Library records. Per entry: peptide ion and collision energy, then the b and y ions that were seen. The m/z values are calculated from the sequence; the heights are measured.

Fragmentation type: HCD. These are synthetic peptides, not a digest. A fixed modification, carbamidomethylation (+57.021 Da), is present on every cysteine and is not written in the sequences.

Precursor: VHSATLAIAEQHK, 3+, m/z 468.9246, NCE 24
147.113 / 5 [y1]
237.135 / 36 [b2]
271.140 / 1 [y4^2]
284.172 / 8 [y2]
305.171 / 3 [b6^2]
306.659 / 20 [y5^2]
324.167 / 3 [b3]
340.690 / 11 [b7^2]
363.201 / 26 [y6^2]
395.204 / 4 [b4]
397.232 / 5 [b8^2]
398.719 / 15 [y7^2]
412.230 / 5 [y3]
432.751 / 3 [b9^2]
455.261 / 3 [y8^2]
496.251 / 16 [b5]
505.785 / 5 [y9^2]
541.273 / 27 [y4]
584.820 / 66 [y11^2]
609.336 / 30 [b6]
612.310 / 100 [y5]
629.831 / 9 [b12^2]
653.349 / 8 [y12^2]
680.373 / 72 [b7]
725.394 / 36 [y6]
793.457 / 7 [b8]
796.431 / 19 [y7]
909.515 / 3 [y8]

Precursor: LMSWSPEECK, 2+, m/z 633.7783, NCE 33
147.113 / 7 [y1]
245.132 / 31 [b2]
307.143 / 33 [y2]
331.644 / 2 [y5^2]
332.164 / 14 [b3]
436.186 / 15 [y3]
565.229 / 7 [y4]
662.281 / 100 [y5]
749.313 / 67 [y6]
935.393 / 18 [y7]
1022.425 / 76 [y8]
1153.465 / 13 [y9]

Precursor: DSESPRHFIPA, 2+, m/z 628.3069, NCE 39
187.108 / 100 [y2]
203.066 / 3 [b2]
300.192 / 2 [y3]
332.109 / 1 [b3]
405.180 / 9 [b7^2]
478.715 / 3 [b8^2]
672.295 / 15 [b6]
809.354 / 27 [b7]
837.473 / 2 [y7]
924.505 / 2 [y8]
956.422 / 16 [b8]
1069.506 / 6 [b9]

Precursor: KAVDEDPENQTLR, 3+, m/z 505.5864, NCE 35
175.119 / 25 [y1]
200.139 / 4 [b2]
288.203 / 13 [y2]
299.208 / 12 [b3]
316.180 / 2 [y5^2]
329.656 / 1 [b6^2]
378.182 / 3 [b7^2]
389.251 / 32 [y3]
414.235 / 18 [b4]
429.227 / 17 [y7^2]
517.309 / 29 [y4]
543.277 / 21 [b5]
631.352 / 77 [y5]
658.304 / 100 [b6]
755.357 / 5 [b7]
760.395 / 17 [y6]
857.448 / 9 [y7]
884.400 / 11 [b8]
998.443 / 1 [b9]

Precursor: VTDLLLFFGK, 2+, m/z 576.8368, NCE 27
147.113 / 2 [y1]
201.123 / 44 [b2]
204.134 / 10 [y2]
316.150 / 26 [b3]
351.203 / 18 [y3]
429.234 / 12 [b4]
498.271 / 31 [y4]
527.303 / 2 [y9^2]
542.318 / 8 [b5]
611.355 / 41 [y5]
655.403 / 3 [b6]
724.439 / 46 [y6]
837.523 / 23 [y7]
952.550 / 100 [y8]
1053.598 / 44 [y9]

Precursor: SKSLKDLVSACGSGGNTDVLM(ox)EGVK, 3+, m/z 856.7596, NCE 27
147.113 / 23 [y1]
216.134 / 23 [b2]
246.181 / 8 [y2]
303.203 / 31 [y3]
416.250 / 23 [b4]
432.245 / 23 [y4]
504.258 / 8 [y9^2]
515.301 / 15 [b10^2]
544.345 / 15 [b5]
579.281 / 46 [y5]
595.316 / 23 [b11^2]
618.300 / 15 [y12^2]
623.827 / 15 [b12^2]
659.372 / 15 [b6]
661.816 / 15 [y13^2]
667.343 / 46 [b13^2]
690.327 / 31 [y14^2]
692.365 / 77 [y6]
695.853 / 23 [b14^2]
724.364 / 23 [b15^2]
770.343 / 62 [y15^2]
781.386 / 54 [b16^2]
791.433 / 46 [y7]
805.861 / 15 [y16^2]
831.909 / 31 [b17^2]
849.377 / 38 [y17^2]
871.525 / 100 [b8]
889.423 / 38 [b18^2]
906.460 / 69 [y8]
938.957 / 23 [b19^2]
955.453 / 8 [y19^2]
958.557 / 31 [b9]
995.499 / 8 [b20^2]
1029.594 / 62 [b10]
1069.017 / 23 [b21^2]
1077.014 / 15 [y21^2]
1121.551 / 46 [y10]
1133.538 / 23 [b22^2]
1177.072 / 31 [y23^2]
1178.572 / 46 [y11]
1189.625 / 31 [b11]
1235.594 / 85 [y12]
1246.646 / 23 [b12]
1322.626 / 31 [y13]
1333.678 / 15 [b13]
1379.647 / 54 [y14]
1539.678 / 15 [y15]

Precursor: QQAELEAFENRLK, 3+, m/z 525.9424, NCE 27
147.113 / 4 [y1]
257.124 / 4 [b2]
265.674 / 2 [y4^2]
330.195 / 3 [y5^2]
403.730 / 10 [y6^2]
439.248 / 23 [y7^2]
503.769 / 29 [y8^2]
530.341 / 9 [y4]
560.311 / 57 [y9^2]
570.288 / 2 [b5]
624.833 / 39 [y10^2]
659.383 / 16 [y5]
660.351 / 100 [y11^2]
699.331 / 2 [b6]
724.381 / 5 [y12^2]
770.368 / 1 [b7]
806.452 / 14 [y6]
877.489 / 11 [y7]
1006.532 / 4 [y8]

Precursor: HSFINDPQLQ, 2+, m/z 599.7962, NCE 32
147.076 / 25 [y1]
225.098 / 10 [b2]
260.160 / 12 [y2]
300.150 / 2 [b5^2]
357.664 / 6 [b6^2]
372.167 / 8 [b3]
406.190 / 7 [b7^2]
470.220 / 4 [b8^2]
485.251 / 15 [b4]
526.762 / 3 [b9^2]
599.294 / 16 [b5]
714.321 / 100 [b6]
811.373 / 9 [b7]
939.432 / 62 [b8]
1052.516 / 7 [b9]

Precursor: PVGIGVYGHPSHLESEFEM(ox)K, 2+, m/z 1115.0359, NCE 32
197.128 / 37 [b2]
254.150 / 59 [b3]
294.148 / 44 [y2]
367.234 / 23 [b4]
424.255 / 23 [b5]
523.324 / 32 [b6]
570.259 / 30 [y4]
686.387 / 21 [b7]
786.334 / 17 [y6]
830.410 / 21 [b16^2]
880.468 / 100 [b9]
968.465 / 37 [b18^2]
1016.975 / 19 [y18^2]
1028.460 / 14 [y8]
1041.983 / 17 [b19^2]
1066.510 / 22 [y19^2]
1314.695 / 20 [b13]
1349.604 / 68 [y11]
1543.685 / 21 [y13]
1659.812 / 21 [b16]
1806.881 / 15 [b17]
1862.838 / 14 [y16]

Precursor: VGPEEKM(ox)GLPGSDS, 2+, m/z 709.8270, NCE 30
157.097 / 2 [b2]
221.077 / 3 [y2]
308.109 / 2 [y3]
365.130 / 3 [y4]
383.193 / 2 [b4]
462.183 / 100 [y5]
512.235 / 4 [b5]
575.267 / 2 [y6]
599.792 / 4 [b12^2]
631.782 / 21 [y12^2]
632.289 / 10 [y7]
640.330 / 3 [b6]
657.306 / 4 [b13^2]
660.293 / 7 [y13^2]
844.387 / 3 [b8]
907.419 / 3 [y9]
957.471 / 41 [b9]
1036.462 / 3 [y10]
1198.577 / 2 [b12]